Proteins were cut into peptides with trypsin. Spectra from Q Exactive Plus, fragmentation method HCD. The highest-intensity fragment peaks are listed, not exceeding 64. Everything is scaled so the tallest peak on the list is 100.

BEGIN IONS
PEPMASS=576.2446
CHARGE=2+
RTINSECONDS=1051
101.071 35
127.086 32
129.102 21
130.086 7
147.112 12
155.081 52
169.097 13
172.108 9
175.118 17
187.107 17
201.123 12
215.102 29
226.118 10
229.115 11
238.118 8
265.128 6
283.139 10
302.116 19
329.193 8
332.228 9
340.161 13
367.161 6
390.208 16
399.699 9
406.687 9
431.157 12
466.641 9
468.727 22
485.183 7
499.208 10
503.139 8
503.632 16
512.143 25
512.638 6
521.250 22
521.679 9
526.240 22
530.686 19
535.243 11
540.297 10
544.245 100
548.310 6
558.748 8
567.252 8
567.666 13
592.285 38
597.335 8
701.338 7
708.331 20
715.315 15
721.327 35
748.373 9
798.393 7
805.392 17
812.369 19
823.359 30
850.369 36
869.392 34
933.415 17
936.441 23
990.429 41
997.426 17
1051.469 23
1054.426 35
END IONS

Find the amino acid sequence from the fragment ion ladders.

The precursor m/z of 576.2446 at charge 2+ translates to a neutral mass of 1150.475 Da.

Take water plus a proton (19.018) as the start and read the y series from the C-terminus:
y1 175.118: +156.100 = R
y3 390.208: +215.090 = a gap that fits N + T, or Q + S (order open)
y4 521.250: +131.042 = M
y5 592.285: +71.035 = A
y6 721.327: +129.042 = E
y7 850.369: +129.042 = E
y9 1054.426: +204.057 = a gap that fits G + M(+15.99) (order open)
From: last y ion; to: whole peptide (MH+); difference: 97.06 = P

From a start of one proton (1.007), the b ions read from the N-terminal end:
b2 155.081: +154.074 = a gap that fits G + P (order open)
b3 302.116: +147.035 = M(+15.99)
b4 431.157: +129.041 = E

Given the precursor mass, the b ion at 155.081 and the y ion at 1054.426 break bonds that are 57.02 apart: G

These steps get as far as PGM[Oxidation]EEAM[gap 215.090]R, leaving the gaps open.

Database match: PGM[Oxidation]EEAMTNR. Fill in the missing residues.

215.090: TN, 215.091 by calculation
Calculated mass 1150.475 Da; observed 1150.475 Da.

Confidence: 99%
Identified fragments: y1+ at 175.118, y3+ at 390.208, y4+ at 521.250, y5+ at 592.285, y6+ at 721.327, y7+ at 850.369, y8++ at 499.208, y9+ at 1054.426, b2+ at 155.081, b3+ at 302.116, b4+ at 431.157, y9-CH4SO+ at 990.429, b3-CH4SO+ at 238.118, b4-CH4SO+ at 367.161, a2+ at 127.086, precursor-CH4SO++ at 544.245